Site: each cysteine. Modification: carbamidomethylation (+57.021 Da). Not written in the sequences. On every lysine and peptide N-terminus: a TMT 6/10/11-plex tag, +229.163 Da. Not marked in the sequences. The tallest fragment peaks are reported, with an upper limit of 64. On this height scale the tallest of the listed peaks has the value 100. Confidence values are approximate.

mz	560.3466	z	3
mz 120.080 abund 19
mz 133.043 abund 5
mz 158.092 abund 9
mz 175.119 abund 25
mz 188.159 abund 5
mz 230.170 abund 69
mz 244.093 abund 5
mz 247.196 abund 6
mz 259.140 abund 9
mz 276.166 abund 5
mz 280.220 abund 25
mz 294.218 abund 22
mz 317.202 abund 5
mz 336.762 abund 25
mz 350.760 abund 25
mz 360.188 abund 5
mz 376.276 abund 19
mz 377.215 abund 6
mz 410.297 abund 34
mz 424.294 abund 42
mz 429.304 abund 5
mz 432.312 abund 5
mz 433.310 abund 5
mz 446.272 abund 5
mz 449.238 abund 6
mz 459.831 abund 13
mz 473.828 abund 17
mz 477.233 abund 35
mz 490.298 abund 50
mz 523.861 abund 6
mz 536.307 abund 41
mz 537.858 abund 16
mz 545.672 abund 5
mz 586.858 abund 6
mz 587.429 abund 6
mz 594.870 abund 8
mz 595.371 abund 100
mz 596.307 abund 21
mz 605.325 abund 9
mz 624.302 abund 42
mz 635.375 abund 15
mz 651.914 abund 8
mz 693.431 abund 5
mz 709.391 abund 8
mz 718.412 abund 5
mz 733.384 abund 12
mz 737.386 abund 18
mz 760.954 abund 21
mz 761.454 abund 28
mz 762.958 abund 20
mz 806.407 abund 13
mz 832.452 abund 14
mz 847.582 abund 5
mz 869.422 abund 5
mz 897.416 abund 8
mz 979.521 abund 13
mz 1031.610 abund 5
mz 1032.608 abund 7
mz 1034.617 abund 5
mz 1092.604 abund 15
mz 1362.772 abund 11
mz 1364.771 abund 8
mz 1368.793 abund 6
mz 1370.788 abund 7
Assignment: KLFVQDLTTR
How sure: 99%
Modifications: only the fixed ones; Error: -0.2 ppm; Matched intensity: 50%; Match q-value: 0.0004; From protein: Kinesin heavy chain isoform 5C (Kif5c, P56536); Location: 802-811; Species: Rattus norvegicus; Order not shown by the fragments: none
Fragment matches: 120.08 = imm(F); 158.09 = y1-NH3; 175.12 = y1; 230.17 = cleaved tag; 244.09 = internal-QD; 259.14 = y2-NH3; 276.17 = y2; 294.22 = b1^2+; 350.76 = b2^2+; 360.19 = y3-NH3; 377.22 = y3; 424.29 = b3^2+; 473.83 = b4^2+; 490.30 = y4; 537.86 = b5^2+; 586.86 = b6-NH3^2+; 587.43 = b1; 595.37 = b6^2+; 605.33 = y5; 651.91 = b7^2+; 693.43 = b8-H2O^2+; 733.38 = y6; 832.45 = y7; 847.58 = b3; 979.52 = y8; 1092.60 = y9

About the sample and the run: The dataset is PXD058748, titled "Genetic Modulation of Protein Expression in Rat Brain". The biological source of the sample is Rattus norvegicus. Sample conditions: material: whole brain. The peptides come from proteins digested with trypsin. MS2 spectra: HCD, acquired on Orbitrap Fusion.